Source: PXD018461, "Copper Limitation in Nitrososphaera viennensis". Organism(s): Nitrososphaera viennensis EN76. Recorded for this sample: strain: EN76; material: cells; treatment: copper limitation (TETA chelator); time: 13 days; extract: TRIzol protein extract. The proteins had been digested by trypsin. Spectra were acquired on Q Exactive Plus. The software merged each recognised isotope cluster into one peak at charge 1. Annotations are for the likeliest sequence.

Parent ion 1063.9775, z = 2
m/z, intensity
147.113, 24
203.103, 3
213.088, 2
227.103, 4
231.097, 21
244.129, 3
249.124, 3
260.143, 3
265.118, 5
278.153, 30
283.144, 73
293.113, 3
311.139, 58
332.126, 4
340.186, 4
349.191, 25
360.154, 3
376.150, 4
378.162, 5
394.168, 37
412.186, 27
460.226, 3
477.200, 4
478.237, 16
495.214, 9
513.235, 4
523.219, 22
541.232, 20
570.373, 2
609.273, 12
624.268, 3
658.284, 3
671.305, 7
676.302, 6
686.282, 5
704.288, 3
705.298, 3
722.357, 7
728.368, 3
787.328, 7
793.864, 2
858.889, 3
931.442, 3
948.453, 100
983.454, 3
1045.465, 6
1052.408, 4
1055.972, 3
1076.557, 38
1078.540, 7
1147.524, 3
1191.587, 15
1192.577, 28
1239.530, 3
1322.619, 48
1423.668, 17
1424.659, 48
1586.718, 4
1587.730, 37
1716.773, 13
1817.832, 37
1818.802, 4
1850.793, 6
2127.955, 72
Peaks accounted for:
| m/z | ion |
|---|---|
| 147.113 | y1 |
| 203.103 | internal TE-CO |
| 213.088 | internal TE-H2O |
| 227.103 | internal PE |
| 231.097 | internal TE |
| 244.129 | internal DK |
| 249.124 | internal FT |
| 260.143 | y2-H2O |
| 265.118 | internal YT |
| 278.153 | y2 |
| 283.144 | a2 |
| 293.113 | internal EY |
| 311.139 | b2 |
| 332.126 | internal MEA |
| 340.186 | internal PEL |
| 349.191 | y3 |
| 412.186 | b3 |
| 460.226 | y4-H2O |
| 478.237 | y4 |
| 513.235 | a4 |
| 523.219 | b4-H2O |
| 541.232 | b4 |
| 609.273 | y5 |
| 671.305 | internal PELMEA |
| 676.302 | a5 |
| 686.282 | b5-H2O |
| 704.288 | b5 |
| 722.357 | y6 |
| 787.328 | b6-H2O |
| 793.864 | y13^2 |
| 931.442 | y8-NH3 |
| 948.453 | y8 |
| 1076.557 | y9 |
| 1191.587 | y10 |
| 1322.619 | y11 |
| 1423.668 | y12 |
| 1586.718 | y13 |
Leading candidate: YFTEYTMDKPELMEAMK
Assignment confidence: near certain
Mods: none | Molecular formula: C95H143N19O30S3 | Theoretical neutral mass: 2125.9410 Da | Protein match: Luciferase-like monooxygenase family protein (NVIE_015060, A0A060HKE5) | Location: 276-292 | Organism: Nitrososphaera viennensis | Residues whose order the peaks leave open: Y1-F2, P10-E11